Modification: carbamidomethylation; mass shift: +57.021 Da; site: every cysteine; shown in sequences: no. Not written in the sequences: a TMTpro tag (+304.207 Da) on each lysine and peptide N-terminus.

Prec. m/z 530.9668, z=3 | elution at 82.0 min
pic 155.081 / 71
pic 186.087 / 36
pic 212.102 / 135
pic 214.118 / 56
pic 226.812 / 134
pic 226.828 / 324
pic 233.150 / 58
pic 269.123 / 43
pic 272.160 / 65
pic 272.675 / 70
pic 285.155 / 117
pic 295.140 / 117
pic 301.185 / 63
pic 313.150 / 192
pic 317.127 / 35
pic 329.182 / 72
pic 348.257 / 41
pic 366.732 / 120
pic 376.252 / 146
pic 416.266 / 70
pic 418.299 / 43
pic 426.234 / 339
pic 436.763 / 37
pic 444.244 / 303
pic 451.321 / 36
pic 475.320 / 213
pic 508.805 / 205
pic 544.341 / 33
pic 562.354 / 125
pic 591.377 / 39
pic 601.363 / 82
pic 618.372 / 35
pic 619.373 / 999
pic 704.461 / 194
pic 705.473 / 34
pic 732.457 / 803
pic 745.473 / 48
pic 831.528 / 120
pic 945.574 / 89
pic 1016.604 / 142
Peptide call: AVSGLVNAMPGGTI (prob. 99%)
Elemental formula: C63[13C]7H120N16[15N]2O21S | Calculated mass: 1589.8772 Da | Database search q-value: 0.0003 | Observed mass: 1589.879 Da
Assigned peaks:
619.373,b4
732.457,b5
426.234,y5-H2O
444.244,y5
475.320,b2
704.461,a5
313.150,internal-PGGT
376.252,b1
1016.604,b8
212.102,internal-PGG
562.354,b3
831.528,b6
285.155,internal-VNA
945.574,b7
601.363,b4-H2O
329.182,y4-H2O
155.081,internal-PG
272.160,y3-H2O
233.150,y2
214.118,internal-VN
348.257,a1
591.377,a4
186.087,internal-NA
317.127,internal-NAM
544.341,b3-H2O

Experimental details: Proteins were subjected to digestion with trypsin. Mass spectrometer used: Orbitrap Fusion Lumos.